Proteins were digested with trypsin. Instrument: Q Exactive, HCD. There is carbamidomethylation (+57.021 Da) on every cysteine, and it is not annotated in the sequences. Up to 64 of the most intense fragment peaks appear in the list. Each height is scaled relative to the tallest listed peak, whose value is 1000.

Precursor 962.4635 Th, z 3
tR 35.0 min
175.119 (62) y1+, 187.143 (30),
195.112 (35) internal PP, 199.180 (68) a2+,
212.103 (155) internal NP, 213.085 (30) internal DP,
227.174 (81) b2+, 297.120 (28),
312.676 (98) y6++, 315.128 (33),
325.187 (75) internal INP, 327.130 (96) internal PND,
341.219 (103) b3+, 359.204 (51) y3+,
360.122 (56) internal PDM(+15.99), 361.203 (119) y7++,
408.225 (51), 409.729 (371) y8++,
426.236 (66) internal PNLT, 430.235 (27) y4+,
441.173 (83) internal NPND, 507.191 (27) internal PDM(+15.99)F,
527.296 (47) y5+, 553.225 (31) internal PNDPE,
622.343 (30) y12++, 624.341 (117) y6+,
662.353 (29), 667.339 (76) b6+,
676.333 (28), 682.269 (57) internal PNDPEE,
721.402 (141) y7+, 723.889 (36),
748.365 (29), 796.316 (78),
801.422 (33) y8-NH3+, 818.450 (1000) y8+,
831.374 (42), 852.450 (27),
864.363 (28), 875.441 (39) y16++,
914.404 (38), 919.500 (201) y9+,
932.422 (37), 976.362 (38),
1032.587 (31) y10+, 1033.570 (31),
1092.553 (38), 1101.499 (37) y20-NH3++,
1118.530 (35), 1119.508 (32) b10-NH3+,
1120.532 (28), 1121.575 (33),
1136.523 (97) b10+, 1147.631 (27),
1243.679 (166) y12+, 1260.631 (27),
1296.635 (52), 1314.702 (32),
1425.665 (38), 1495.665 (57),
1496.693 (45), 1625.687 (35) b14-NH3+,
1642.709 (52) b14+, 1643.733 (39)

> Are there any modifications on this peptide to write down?
Yes, specifically oxidation on M13.

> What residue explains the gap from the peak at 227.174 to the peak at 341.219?
The spacing of 114.045 matches asparagine (N), whose residue mass is 114.043.

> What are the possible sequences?
1. IINPNDPEENPDM(+15.99)FPNLTPPPPAPSR	near certain